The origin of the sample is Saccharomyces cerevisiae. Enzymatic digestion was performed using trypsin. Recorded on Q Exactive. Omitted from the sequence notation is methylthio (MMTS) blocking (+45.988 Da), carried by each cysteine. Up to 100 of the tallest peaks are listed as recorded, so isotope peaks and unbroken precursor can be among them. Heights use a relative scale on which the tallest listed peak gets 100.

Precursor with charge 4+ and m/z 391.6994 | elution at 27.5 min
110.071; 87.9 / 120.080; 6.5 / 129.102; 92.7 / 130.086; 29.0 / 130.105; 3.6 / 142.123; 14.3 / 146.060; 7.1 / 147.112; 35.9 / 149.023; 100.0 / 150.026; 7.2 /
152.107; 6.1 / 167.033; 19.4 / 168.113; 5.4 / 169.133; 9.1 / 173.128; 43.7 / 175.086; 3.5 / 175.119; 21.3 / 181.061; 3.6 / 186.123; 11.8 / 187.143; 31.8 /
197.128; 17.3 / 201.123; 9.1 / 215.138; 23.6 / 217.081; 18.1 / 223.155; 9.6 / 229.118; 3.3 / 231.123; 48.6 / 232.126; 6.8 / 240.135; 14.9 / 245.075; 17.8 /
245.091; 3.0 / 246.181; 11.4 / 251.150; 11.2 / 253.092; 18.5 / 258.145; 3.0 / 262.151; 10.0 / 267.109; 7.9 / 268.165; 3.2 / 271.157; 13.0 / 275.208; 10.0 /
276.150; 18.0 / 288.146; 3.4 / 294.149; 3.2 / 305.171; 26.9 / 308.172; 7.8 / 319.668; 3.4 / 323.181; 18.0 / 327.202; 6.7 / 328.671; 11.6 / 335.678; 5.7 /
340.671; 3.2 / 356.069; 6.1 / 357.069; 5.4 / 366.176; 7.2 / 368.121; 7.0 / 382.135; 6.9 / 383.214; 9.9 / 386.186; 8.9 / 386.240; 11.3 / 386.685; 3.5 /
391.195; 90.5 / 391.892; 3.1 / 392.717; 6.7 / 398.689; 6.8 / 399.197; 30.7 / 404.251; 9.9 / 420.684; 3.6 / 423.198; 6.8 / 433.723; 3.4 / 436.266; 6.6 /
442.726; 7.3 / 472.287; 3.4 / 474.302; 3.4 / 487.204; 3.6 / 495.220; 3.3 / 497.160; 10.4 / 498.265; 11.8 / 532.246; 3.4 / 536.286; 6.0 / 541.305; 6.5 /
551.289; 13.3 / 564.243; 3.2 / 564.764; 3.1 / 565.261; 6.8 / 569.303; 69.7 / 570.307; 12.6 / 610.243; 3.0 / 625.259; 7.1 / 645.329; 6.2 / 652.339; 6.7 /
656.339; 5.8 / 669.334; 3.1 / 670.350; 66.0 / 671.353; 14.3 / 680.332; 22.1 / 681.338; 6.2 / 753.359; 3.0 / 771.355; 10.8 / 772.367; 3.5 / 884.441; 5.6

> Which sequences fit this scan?
GKHIDELDDHEKK (prob. 0.99)

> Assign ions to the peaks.
* 129.102 = y1-18
* 110.071 = immonium H
* 147.112 = y1
* 130.086 = y1-17
* 305.171 = b3-18
* 680.332 = b6
* 276.150 = b5^2
* 323.181 = b3
* 551.289 = b5
* 271.157 = y4^2
* 186.123 = b2
* 328.671 = y5^2
* 386.240 = y3-18
* 771.355 = y6
* 497.160 = internal DDHE
* 275.208 = y2
* 262.151 = y4-18^2
* 404.251 = y3
* 386.186 = y6^2
* 442.726 = y7^2
* 366.176 = internal HID
* 368.121 = internal DDH
* 382.135 = internal DHE
* 652.339 = a6
* 436.266 = b4
* 541.305 = y4
* 681.338 = b6 M+1
* 656.339 = y5
* 884.441 = y7
* 168.113 = b2-18
* 130.105 = y1-18 M+1
* 386.685 = y6^2 M+1
* 433.723 = y7-18^2
* 319.668 = y5-18^2
* 495.220 = internal HIDE
* 340.671 = b6^2
* 564.764 = y9^2
* 753.359 = y6-18

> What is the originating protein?
Deoxyhypusine synthase (DYS1, P38791), residues 77 to 89.

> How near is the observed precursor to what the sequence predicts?
A theoretical m/z of 391.6995 puts the error at -0.2 ppm.

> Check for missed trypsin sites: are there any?
Cleavage was missed after K2 and K12, for a total of 2.